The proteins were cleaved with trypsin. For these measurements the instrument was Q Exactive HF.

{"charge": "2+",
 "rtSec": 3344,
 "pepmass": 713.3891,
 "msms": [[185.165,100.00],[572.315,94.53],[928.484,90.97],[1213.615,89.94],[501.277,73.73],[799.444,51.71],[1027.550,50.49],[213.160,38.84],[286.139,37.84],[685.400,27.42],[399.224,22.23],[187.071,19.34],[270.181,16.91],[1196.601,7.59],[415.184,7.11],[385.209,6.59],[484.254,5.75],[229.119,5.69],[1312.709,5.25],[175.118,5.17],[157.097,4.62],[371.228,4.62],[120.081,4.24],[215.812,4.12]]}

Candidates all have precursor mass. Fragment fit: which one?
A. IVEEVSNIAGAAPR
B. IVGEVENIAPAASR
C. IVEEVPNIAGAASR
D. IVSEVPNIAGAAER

B: IVGEVENIAPAASR.

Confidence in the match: high
Peak annotations: 157.097 int(VG); 175.118 y1; 185.165 a2; 187.071 int(GE); 213.160 b2; 229.119 int(EV); 270.181 b3; 286.139 int(VGE); 371.228 a4; 385.209 int(VGEV); 399.224 b4; 415.184 int(GEVE); 484.254 y5-NH3; 501.277 y5; 572.315 y6; 685.400 y7; 799.444 y8; 928.484 y9; 1027.550 y10; 1196.601 y12-NH3; 1213.615 y12